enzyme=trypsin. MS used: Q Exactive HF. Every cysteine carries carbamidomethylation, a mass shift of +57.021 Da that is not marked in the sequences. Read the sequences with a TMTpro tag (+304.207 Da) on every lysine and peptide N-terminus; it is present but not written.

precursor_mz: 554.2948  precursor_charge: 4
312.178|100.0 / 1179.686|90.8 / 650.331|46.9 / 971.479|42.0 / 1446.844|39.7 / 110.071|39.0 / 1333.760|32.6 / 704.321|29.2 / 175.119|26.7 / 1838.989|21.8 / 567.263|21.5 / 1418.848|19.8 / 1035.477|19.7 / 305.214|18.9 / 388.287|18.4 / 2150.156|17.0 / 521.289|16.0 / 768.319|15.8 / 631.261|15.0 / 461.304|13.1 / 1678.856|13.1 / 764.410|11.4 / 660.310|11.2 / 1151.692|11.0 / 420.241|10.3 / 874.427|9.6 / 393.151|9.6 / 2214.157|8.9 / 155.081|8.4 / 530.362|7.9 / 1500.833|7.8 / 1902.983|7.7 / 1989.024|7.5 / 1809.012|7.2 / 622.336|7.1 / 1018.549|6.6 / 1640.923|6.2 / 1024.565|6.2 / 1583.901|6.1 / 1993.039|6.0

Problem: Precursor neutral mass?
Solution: Evaluating 4 × (m/z − 1.00728) gives 2213.150 Da.

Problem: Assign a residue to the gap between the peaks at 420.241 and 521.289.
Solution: The match is threonine (T): gap 101.048, residue mass 101.048.

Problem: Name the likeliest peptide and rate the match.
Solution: DTEPKPGLHGM[Oxidation]DHR
Chance of being right: 0.99
Lower-ranked matches: none

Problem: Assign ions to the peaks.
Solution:
- 175.12: y_1
- 312.18: y_2
- 631.26: y_5
- 768.32: y_6
- 1035.48: y_9
- 420.24: b_1
- 521.29: b_2
- 650.33: b_3
- 1179.69: b_5
- 1333.76: b_7
- 1446.84: b_8
- 1583.90: b_9
- 1640.92: b_10
- 1902.98: b_12
- 567.26: y_5-CH4SO
- 704.32: y_6-CH4SO
- 874.43: y_8-CH4SO
- 971.48: y_9-CH4SO
- 1500.83: y_11-CH4SO
- 1838.99: b_12-CH4SO
- 622.34: a_3
- 1151.69: a_5
- 1418.85: a_8
- 2214.16: parent
- 155.08: int. PG
- 530.36: int. PK
- 110.07: Imm-H
- 305.21: tag ion

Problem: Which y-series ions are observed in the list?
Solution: y1, y2, y5, y6 and y9.